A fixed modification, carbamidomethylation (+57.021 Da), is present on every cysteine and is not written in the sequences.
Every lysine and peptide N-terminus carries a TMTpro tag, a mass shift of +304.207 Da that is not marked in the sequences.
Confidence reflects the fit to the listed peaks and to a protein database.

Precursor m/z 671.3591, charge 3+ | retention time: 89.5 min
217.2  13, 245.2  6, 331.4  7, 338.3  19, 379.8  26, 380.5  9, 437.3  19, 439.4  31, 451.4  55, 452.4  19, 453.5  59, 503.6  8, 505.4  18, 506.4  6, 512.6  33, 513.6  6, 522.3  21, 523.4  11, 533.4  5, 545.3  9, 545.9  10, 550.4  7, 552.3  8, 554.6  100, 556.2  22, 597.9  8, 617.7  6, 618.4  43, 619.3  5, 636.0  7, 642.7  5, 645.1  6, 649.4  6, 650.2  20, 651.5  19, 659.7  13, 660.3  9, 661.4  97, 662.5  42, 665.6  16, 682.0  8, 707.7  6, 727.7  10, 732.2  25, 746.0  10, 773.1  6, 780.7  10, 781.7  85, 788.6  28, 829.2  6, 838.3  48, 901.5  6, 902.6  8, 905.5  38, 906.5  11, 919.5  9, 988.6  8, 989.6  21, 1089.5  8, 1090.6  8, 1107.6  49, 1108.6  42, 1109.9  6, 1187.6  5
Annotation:
- 338.3: y_2
- 379.8: b_4++
- 437.3: y_3
- 453.5: b_5++
- 505.4: a_2
- 533.4: b_2
- 545.3: y_9-H2O++
- 550.4: y_4
- 552.3: b_7++
- 554.6: y_9++
- 661.4: b_3
- 662.5: b_3 isotope
- 665.6: p-H2O+++
- 732.2: b_10++
- 788.6: b_11++
- 829.2: b_12-H2O++
- 838.3: b_12++
- 905.5: b_5
- 906.5: b_5 isotope
- 919.5: b_13++
- 1089.5: y_9-H2O
- 1107.6: y_9
- 1108.6: y_9 isotope
Candidate peptides:
#1 DLQPFPTCQALVYR [0.99]
Modified residues: only the fixed ones
Elemental formula: C85[13C]7H143N21[15N]2O25S
Calculated monoisotopic mass: 2011.0522 Da
Precursor mass error: +1.6 ppm
Species: Homo sapiens
Residues whose order the peaks leave open: D1-L2, P6-T7, C8-A10

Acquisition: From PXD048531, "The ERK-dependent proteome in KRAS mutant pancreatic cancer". Taxonomy: Homo sapiens. Proteins were cut into peptides with trypsin. Spectra from Orbitrap Fusion Lumos, fragmentation method CID. Fragment masses are of low resolution, good to about 0.5 m/z.